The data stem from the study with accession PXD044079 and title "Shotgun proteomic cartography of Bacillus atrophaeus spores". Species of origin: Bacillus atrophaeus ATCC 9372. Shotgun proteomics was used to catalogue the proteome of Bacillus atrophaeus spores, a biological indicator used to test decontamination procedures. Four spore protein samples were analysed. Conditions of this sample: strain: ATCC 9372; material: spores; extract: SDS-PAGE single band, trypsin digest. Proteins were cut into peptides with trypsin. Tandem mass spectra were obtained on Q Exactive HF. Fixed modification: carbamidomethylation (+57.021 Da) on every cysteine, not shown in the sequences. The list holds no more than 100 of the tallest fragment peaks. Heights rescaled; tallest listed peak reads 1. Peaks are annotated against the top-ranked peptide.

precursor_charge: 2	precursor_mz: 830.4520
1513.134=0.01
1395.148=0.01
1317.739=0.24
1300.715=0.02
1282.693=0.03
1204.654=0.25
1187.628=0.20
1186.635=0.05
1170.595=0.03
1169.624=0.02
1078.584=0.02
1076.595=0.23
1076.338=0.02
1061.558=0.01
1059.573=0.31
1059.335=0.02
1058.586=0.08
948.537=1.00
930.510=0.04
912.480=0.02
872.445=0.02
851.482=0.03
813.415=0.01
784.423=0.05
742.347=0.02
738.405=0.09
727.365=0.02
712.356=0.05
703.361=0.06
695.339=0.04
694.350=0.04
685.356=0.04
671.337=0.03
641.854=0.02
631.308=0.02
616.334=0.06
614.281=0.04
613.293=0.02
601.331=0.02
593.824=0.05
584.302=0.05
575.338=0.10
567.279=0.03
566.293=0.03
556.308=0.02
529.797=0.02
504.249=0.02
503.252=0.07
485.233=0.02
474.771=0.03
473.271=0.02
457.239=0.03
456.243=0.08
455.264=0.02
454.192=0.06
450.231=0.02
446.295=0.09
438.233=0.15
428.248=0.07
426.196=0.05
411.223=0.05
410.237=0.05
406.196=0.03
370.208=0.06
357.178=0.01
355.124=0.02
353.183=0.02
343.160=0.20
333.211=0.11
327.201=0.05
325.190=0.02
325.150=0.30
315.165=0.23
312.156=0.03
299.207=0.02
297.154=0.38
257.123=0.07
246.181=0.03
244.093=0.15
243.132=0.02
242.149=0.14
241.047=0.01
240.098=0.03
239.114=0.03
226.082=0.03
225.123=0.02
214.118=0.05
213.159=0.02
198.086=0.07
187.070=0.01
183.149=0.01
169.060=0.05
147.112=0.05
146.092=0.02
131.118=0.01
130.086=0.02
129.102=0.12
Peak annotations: 129.10 is y1-H2O, 130.09 is y1-NH3, 147.11 is y1, 169.06 is b2-H2O, 187.07 is b2, 213.16 is internal VL, 214.12 is internal GGV, 225.12 is internal EL-H2O, 226.08 is b3-H2O, 242.15 is internal LQ, 243.13 is internal EL, 244.09 is b3, 246.18 is y2, 257.12 is internal QQ, 315.17 is a4, 325.15 is b4-H2O, 327.20 is internal GGVL, 333.21 is y3, 343.16 is b4, 370.21 is internal LQQ, 406.20 is internal LYE, 428.25 is a5, 438.23 is b5-H2O, 446.30 is y4, 456.24 is b5, 474.77 is y8 2+, 529.80 is y9-H2O 2+, 556.31 is a6, 566.29 is b6-H2O, 567.28 is b6-NH3, 575.34 is y5, 584.30 is b6, 593.82 is y10-H2O 2+, 616.33 is internal PLYEL, 694.35 is b7-H2O, 695.34 is b7-NH3, 703.36 is internal PLYELS, 712.36 is b7, 738.41 is y6, 851.48 is y7, 948.54 is y8, 1058.59 is y9-H2O, 1059.57 is y9-NH3, 1076.60 is y9, 1186.64 is y10-H2O, 1187.63 is y10-NH3, 1204.65 is y10, 1300.72 is y11-NH3, 1317.74 is y11
Peptide: EGGVLQQPLYELSVK (confidence 0.99)
Modified residues: none
Calculated mass: 1658.8879 Da
Share of listed intensity explained: 76%
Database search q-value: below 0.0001
Protein match: Large ribosomal subunit protein bL25 (rplY, A0ABM5M3G2)
Residues: 116-130
Organism: Bacillus atrophaeus
Observed mass: 1658.889 Da